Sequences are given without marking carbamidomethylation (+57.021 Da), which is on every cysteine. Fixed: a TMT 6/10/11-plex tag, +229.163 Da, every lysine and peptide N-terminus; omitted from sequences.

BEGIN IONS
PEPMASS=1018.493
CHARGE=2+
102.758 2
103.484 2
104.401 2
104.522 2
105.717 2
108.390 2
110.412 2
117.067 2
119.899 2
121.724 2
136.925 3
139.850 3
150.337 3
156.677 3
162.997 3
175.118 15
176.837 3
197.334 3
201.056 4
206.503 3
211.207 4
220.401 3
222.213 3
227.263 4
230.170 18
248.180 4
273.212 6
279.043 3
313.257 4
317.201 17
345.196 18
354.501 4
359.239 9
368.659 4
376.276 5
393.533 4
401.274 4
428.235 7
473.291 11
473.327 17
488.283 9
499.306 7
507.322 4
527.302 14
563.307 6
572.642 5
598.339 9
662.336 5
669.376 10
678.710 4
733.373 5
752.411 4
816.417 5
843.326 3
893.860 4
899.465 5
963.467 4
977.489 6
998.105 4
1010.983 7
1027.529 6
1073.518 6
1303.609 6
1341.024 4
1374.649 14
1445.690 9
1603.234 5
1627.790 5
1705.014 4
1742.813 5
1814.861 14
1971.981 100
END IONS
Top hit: DM[+15.9949]VAATEQEQAEEALR
Certainty: 0.99
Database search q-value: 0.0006
Source protein: Selenocysteine insertion sequence-binding protein 2-like (Secisbp2l, Q6A098)
Precursor neutral mass: 2034.971 Da
Residues the ladder does not order: M2-V3, T6-E7, Q8-E9, Q10-E12, A14-L15
Annotation: 230.17 (tag ion); 345.20 (b1); 317.20 (a1); 175.12 (y1); 527.30 (b3-CH4SO); 1374.65 (y12); 669.38 (b5-CH4SO); 1445.69 (y13); 359.24 (y3); 598.34 (b4-CH4SO); 488.28 (y4); 428.24 (b2-CH4SO); 1303.61 (y11); 1073.52 (y9); 563.31 (a3); 1027.53 (b8-CH4SO); 1627.79 (y15-CH4SO); 733.37 (b5); 899.47 (b7-CH4SO); 662.34 (b4); 816.42 (y7); 963.47 (b7)

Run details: This one is from Mus musculus. Sample details: strain: C57BL/6J; genotype: wild type. Protease for the digest: trypsin. Tandem mass spectra were obtained on Orbitrap Fusion Lumos.